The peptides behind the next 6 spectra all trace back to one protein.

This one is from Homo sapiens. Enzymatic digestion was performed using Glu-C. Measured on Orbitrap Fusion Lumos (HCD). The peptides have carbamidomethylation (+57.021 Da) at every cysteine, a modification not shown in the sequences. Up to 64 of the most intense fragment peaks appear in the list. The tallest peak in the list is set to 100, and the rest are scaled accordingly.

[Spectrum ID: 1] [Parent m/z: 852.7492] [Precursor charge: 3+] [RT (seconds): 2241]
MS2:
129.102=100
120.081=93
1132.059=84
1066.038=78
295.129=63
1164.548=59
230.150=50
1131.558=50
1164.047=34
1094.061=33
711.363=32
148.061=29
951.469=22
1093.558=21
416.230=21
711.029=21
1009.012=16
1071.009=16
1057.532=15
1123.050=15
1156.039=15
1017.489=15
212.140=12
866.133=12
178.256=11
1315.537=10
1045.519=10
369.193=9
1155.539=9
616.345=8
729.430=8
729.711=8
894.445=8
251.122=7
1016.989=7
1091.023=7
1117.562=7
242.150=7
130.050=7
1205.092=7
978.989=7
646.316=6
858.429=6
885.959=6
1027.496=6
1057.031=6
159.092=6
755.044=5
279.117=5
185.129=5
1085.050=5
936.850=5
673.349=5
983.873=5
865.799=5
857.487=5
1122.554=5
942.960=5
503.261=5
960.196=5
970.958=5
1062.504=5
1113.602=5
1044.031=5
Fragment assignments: imm(F) (120.081), y1-18 (130.050), y1 (148.061), imm(W) (159.092), b2-18 (212.140), b2 (230.150), int LQ (242.150), int MF-28 (251.122), int MF (279.117), y2 (295.129), b3 (416.230), b4 (503.261), b5 (616.345), b6 (729.430), b7 (857.487), y16^2 (970.958), b17^2 (1009.012), y17^2 (1027.496), b18-18^2 (1057.031), b18-17^2 (1057.532), y18-17^2 (1062.504), b18^2 (1066.038), y18^2 (1071.009), b9 (1113.602), b19-18^2 (1122.554), b19-17^2 (1123.050), b19^2 (1131.558), b19^2 isotope (1132.059), y19-17^2 (1155.539), y19-17^2 isotope (1156.039), y19^2 (1164.047), y19^2 isotope (1164.548), b20^2 (1205.092), y11 (1315.537)
Best candidate: TKWSLLQQQKTARSNMDNMFE
Estimated probability: 99%
Other contenders: none

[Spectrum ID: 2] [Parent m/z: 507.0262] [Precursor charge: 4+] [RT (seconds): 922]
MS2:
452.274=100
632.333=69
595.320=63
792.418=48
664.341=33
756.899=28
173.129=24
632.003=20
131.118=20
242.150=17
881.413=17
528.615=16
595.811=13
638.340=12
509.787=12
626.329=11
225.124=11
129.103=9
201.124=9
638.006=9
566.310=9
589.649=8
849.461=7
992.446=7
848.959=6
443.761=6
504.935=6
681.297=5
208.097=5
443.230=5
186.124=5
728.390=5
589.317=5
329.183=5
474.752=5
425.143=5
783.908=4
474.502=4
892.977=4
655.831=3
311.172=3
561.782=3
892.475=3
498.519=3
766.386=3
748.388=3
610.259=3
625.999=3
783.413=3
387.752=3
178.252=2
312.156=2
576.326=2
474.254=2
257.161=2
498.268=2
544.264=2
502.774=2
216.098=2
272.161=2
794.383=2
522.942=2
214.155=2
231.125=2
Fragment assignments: int SL-28 (173.129), int GK (186.124), int SL (201.124), a2 (214.155), int QS (216.098), b2-17 (225.124), b2 (242.150), int AGK (257.161), int SLA (272.161), b3-18 (311.172), b3-17 (312.156), b3 (329.183), int HGDD (425.143), y11^3 (443.230), y7-17^2 (443.761), y7^2 (452.274), precursor-17^4 (502.774), y13^3 (504.935), y8^2 (509.787), y14^3 (528.615), b11^2 (561.782), y15^3 (566.310), y16^3 (595.320), y10^2 (595.811), y17^3 (638.006), y17^3 isotope (638.340), y11-17^2 (655.831), y11^2 (664.341), y12^2 (728.390), y13-17^2 (748.388), y13^2 (756.899), y14-18^2 (783.413), y14-17^2 (783.908), y14^2 (792.418), y15^2 (848.959), y15^2 isotope (849.461), y16^2 (892.475), y16^2 isotope (892.977)
Best candidate: LQSLAGKHGDDLRRTKTE
Estimated probability: 99%
Other contenders: none

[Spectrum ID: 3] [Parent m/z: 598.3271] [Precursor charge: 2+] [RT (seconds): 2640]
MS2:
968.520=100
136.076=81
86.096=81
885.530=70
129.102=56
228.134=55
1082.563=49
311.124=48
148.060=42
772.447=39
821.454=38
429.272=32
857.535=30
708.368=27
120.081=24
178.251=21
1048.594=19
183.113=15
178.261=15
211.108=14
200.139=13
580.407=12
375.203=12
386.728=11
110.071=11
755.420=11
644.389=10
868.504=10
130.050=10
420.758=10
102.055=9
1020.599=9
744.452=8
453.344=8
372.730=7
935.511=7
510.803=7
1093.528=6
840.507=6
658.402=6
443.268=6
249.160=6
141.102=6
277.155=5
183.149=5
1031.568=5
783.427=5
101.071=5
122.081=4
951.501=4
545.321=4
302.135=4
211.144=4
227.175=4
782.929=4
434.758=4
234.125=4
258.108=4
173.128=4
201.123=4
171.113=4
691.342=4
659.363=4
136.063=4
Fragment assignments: imm(L/I) (86.096), imm(Q) (101.071), imm(E) (102.055), imm(F) (120.081), y1-18 (130.050), imm(Y) (136.076), y1 (148.060), a2 (200.139), b2-17 (211.108), b2 (228.134), int LY-28 (249.160), int LY (277.155), y2 (311.124), b3 (375.203), b6^2 (386.728), b7-17^2 (434.758), b7^2 (443.268), int FLRQ (545.321), b5 (644.389), y5-17 (691.342), y5 (708.368), a6 (744.452), b6-17 (755.420), b6 (772.447), y6 (821.454), a7 (857.535), b7-17 (868.504), b7 (885.530), y7-17 (951.501), y7 (968.520), a8 (1020.599), b8-17 (1031.568), b8 (1048.594), y8 (1082.563)
Best candidate: INFLRQLYE
Estimated probability: 99%
Other contenders: none

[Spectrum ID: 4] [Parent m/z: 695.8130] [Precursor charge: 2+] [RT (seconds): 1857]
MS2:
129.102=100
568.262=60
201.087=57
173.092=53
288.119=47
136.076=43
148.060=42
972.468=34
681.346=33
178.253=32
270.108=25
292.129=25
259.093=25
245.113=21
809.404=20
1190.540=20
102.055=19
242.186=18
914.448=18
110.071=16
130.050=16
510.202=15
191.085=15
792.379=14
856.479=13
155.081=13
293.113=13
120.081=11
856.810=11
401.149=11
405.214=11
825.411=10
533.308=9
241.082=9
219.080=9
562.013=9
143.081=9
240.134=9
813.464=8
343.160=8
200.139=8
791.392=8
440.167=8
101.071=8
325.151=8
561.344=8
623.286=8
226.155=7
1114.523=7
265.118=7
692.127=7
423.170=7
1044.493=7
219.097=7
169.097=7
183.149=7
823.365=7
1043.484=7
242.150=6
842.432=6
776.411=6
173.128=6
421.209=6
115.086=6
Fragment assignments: imm(Q) (101.071), imm(E) (102.055), y1-18 (130.050), imm(Y) (136.076), y1 (148.060), a2 (173.092), int SM-28 (191.085), b2 (201.087), int SM (219.080), int QI (242.150), int IK (242.186), y2-18 (259.093), int YE-28 (265.118), b3-18 (270.108), b3 (288.119), int YQ (292.129), int YE (293.113), b4-18 (401.149), int YQI (405.214), int KYE (421.209), int MYQ (423.170), y3 (440.167), int SMYQ (510.202), int YQIK (533.308), y4 (568.262), y5 (681.346), y6-18 (791.392), y6-17 (792.379), y6 (809.404), b7 (823.365), y7 (972.468), b9 (1114.523), y9 (1190.540)
Best candidate: AESMYQIKYEE
Estimated probability: 99%
Other contenders: none

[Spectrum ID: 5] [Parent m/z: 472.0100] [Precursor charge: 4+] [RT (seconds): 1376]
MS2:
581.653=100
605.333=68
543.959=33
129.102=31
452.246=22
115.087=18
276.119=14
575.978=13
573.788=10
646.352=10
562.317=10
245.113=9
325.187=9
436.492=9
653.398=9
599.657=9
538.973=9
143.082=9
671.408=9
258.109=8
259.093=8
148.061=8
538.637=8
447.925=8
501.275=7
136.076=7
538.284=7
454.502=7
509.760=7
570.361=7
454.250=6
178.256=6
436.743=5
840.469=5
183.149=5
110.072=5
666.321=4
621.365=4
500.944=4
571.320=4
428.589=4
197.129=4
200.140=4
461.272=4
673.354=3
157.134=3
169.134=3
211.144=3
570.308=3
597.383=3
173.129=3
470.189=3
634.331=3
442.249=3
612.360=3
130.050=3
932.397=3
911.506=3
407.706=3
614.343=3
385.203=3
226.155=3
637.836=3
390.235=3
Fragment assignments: a2 (115.087), y1-18 (130.050), b2 (143.082), y1 (148.061), int AK (200.140), y14^4 (436.492), y14^4 isotope (436.743), y7^2 (452.246), y15^4 (454.250), y15^4 isotope (454.502), y12^3 (501.275), y8^2 (509.760), y13^3 (543.959), y9^2 (573.788), y14^3 (581.653), y15^3 (605.333), y10^2 (637.836), y11^2 (673.354)
Best candidate: AALQRAKQDMARQLRE
Estimated probability: 99%
Other contenders: none

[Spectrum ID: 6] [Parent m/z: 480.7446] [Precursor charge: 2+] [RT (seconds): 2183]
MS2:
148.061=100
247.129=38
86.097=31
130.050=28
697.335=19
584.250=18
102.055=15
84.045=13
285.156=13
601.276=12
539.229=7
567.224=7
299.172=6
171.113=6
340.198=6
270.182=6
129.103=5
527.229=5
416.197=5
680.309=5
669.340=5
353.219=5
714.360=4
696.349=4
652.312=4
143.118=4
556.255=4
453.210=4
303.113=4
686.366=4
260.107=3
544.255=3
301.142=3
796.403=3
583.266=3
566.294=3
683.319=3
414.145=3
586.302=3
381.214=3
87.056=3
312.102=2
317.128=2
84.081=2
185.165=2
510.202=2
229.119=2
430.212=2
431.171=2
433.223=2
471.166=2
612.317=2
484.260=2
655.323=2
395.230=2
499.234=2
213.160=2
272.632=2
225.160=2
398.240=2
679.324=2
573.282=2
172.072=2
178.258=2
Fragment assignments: imm(E-18) (84.045), imm(L/I) (86.097), imm(N) (87.056), imm(E) (102.055), y1-18 (130.050), a2 (143.118), y1 (148.061), b2 (171.113), int GN (172.072), int LV-28 (185.165), int LV (213.160), y2-18 (229.119), y2 (247.129), int MQ (260.107), int GLV (270.182), b3 (285.156), int QGL (299.172), int GNM (303.113), int MQG (317.128), int QGLV (398.240), b4 (416.197), int MQGL (430.212), int GNMQ (431.171), b5-17 (527.229), b5 (544.255), a6 (573.282), b6-18 (583.266), b6-17 (584.250), b6 (601.276), a7 (686.366), b7-18 (696.349), b7-17 (697.335), b7 (714.360), b8-17 (796.403)
Best candidate: LGNMQGLVE
Estimated probability: 99%
Other contenders: none

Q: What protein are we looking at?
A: Keratin, type II cytoskeletal 8 (KRT8, P05787).

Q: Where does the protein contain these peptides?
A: TKWSLLQQQKTARSNMDNMFE (121-141), LGNMQGLVE (165-173), INFLRQLYE (221-229), AESMYQIKYEE (278-288), LQSLAGKHGDDLRRTKTE (289-306), AALQRAKQDMARQLRE (358-373).

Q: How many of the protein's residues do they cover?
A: Covered: 84 of 483 residues = 17%.